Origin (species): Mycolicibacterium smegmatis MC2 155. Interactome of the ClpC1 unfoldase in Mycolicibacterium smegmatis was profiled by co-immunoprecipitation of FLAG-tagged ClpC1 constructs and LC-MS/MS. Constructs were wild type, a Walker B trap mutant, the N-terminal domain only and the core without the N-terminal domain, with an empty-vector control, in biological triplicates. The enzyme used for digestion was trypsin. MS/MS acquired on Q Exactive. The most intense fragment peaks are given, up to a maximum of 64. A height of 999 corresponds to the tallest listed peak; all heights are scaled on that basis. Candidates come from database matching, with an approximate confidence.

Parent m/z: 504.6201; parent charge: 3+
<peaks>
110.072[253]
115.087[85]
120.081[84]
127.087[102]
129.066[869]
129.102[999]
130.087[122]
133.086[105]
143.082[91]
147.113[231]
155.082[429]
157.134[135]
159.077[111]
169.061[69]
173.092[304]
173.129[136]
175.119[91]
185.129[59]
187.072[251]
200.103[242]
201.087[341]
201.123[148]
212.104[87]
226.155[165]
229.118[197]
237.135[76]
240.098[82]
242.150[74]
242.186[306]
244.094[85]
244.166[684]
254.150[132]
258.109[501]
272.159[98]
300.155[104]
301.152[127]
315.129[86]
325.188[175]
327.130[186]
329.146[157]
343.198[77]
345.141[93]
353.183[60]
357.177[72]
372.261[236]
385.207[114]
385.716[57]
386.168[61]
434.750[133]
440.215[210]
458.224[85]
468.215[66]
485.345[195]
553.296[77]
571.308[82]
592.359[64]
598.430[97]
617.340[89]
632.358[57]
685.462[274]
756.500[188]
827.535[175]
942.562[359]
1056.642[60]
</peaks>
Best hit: GAAEGAIDAASILKPK - secure
Formula: C66H114N18O22
Theoretical neutral mass: 1510.8355 Da
Share of listed intensity explained: 56%
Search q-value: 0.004
Source protein: ATP-dependent Clp protease ATP-binding subunit ClpC1 (clpC1, A0R574)
Protein's organism: Mycolicibacterium smegmatis
Observed mass: 1510.838 Da
Termini: one end was not made by the enzyme
Order not shown by the fragments: G1-A2, A6-I7
Peaks accounted for:
- y1, 147.113
- y2, 244.166
- y3, 372.261
- y4, 485.345
- y5, 598.430
- y6, 685.462
- y7, 756.500
- y8, 827.535
- y9, 942.562
- y12++, 592.359
- b2, 129.066
- b3, 200.103
- b4, 329.146
- b5, 386.168
- y1-H2O, 129.102
- y1-NH3, 130.087
- y2-H2O, 226.155
- a4, 301.152
- internal-AEG-H2O, 240.098
- internal-GAI, 242.150
- internal-ASI-H2O, 254.150
- internal-AEG, 258.109
- internal-ASI, 272.159
- internal-AID, 300.155
- internal-AASI, 343.198
- internal-DAAS, 345.141
- internal-GAID, 357.177